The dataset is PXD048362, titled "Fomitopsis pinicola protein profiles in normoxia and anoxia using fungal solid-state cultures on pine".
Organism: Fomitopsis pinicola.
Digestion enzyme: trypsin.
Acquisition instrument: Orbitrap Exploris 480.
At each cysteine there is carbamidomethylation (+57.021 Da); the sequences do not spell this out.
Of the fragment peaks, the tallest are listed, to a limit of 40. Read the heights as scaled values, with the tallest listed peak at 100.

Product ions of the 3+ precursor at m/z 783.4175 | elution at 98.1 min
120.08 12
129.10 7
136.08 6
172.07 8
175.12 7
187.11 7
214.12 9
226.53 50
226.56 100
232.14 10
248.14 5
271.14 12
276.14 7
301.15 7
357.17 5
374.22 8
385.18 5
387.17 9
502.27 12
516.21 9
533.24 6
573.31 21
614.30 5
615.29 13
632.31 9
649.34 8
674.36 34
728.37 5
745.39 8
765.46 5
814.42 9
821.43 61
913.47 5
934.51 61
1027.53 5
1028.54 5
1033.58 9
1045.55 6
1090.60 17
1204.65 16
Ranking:
  QFQEVLSVNVNGVLFTAQAAGR (prob. 99%)
Monoisotopic mass: 2347.2284 Da
Mass error: +0.9 ppm
Intensity explained: 69%
Cleavages seen: 15 of 21
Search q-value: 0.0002
From protein: NAD-binding protein (FOMPIDRAFT_1026770, S8EP34)
Protein positions: 152-173
Precursor neutral mass: 2347.231 Da
Residues whose order the peaks leave open: Q1-F2, Q3-E4, S7-V10
Assigned peaks: 175.12 y1 +R, 232.14 y2 +G, 374.22 y4 +AA, 502.27 y5 +Q, 573.31 y6 +A, 674.36 y7 +T, 821.43 y8 +F, 934.51 y9 +L, 1033.58 y10 +V, 1090.60 y11 +G, 1204.65 y12 +N, 276.14 b2 +QF, 533.24 b4 +QE, 632.31 b5 +V, 745.39 b6 +L, 1028.54 y20-17^2+, 387.17 b3-17, 516.21 b4-17, 614.30 b5-18, 615.29 b5-17, 728.37 b6-17, 814.42 b7-18, 913.47 b8-18, 1027.53 b9-18, 248.14 a2, 172.07 int. NG, 187.11 int. SV, 214.12 int. VN, 271.14 int. VNG, 301.15 int. SVN, 385.18 int. NVNG, 120.08 imm(F)